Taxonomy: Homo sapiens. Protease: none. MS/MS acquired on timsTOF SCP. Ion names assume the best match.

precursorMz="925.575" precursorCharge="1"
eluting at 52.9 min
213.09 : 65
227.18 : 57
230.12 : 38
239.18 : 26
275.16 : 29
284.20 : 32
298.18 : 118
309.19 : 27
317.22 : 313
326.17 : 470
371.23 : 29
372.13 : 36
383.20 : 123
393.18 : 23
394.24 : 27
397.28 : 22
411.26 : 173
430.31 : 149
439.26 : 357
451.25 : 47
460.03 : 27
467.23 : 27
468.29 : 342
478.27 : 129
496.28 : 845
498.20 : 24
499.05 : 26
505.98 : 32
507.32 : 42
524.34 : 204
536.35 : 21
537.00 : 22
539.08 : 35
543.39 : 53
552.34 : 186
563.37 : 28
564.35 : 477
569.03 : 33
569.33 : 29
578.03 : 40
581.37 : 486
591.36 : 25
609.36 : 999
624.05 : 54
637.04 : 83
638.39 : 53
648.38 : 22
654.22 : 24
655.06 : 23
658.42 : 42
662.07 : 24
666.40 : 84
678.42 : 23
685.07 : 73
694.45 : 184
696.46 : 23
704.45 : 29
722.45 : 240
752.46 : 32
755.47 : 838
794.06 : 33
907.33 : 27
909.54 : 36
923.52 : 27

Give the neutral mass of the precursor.
The neutral mass is 924.568 Da, from (m/z − 1.00728) × 1.

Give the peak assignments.
- 213.09: int(PD)
- 227.18: int(LI)
- 284.20: int(ILG)
- 317.22: y(3)
- 326.17: int(LPD)
- 383.20: b(4)
- 397.28: int(LILG)
- 430.31: y(4)
- 439.26: int(LPDL)
- 468.29: a(5)
- 478.27: b(5)-H2O
- 496.28: b(5)
- 543.39: y(5)
- 552.34: int(PDLIL)
- 581.37: a(6)
- 591.36: b(6)-H2O
- 609.36: b(6)
- 658.42: y(6)
- 694.45: a(7)
- 704.45: b(7)-H2O
- 722.45: b(7)
- 755.47: y(7)

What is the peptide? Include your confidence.
GLPDLILGK
Assignment confidence: 99%
Alternative assignments: nothing close

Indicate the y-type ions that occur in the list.
y3, y4, y5, y6 and y7.

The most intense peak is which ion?
m/z 609.36, ion b(6), the first 6 residues (GLPDLI), charge 1+.

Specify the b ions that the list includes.
b4, b5, b6 and b7.